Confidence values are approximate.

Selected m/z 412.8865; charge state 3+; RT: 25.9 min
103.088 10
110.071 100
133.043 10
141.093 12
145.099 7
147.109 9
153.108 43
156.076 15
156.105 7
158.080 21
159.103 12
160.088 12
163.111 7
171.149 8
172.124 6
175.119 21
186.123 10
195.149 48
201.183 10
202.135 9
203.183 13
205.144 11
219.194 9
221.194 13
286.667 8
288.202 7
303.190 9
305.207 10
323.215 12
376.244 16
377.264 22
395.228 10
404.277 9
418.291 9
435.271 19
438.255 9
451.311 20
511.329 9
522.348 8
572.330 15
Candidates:
* [iTRAQ8plex]-AC[Carbamidomethyl]EHFLR, probability 0.99
Modified residues: an iTRAQ 8-plex tag on the N-terminus and carbamidomethylation on C2; Chemical formula: C47[13C]7H85N16[15N]O14S; Theoretical neutral mass: 1235.6388 Da; Error: -0.9 ppm; Share of listed intensity explained: 32%; Bonds covered: 5 of 6; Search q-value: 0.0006; Protein: Putative Flotillin-1 (C7M84_021280, A0A3R7LWC7); Position in protein: 81-87; Species: Penaeus vannamei
Labelled peaks: 110.071: Imm-H, 133.043: Imm-C(cam), 175.119: y1, 286.667: y4++, 288.202: y2, 376.244: b1, 435.271: y3, 572.330: y4

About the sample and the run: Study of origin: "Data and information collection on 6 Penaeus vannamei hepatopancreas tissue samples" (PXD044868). In terms of species, the sample is from Penaeus vannamei. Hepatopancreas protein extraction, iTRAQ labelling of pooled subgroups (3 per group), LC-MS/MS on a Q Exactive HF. Conditions of this sample: material: hepatopancreas; treatment: white spot syndrome virus infection; time: 12 h post infection. Peptides were produced with trypsin as the protease. The experiment used Q Exactive HF as its mass spectrometer.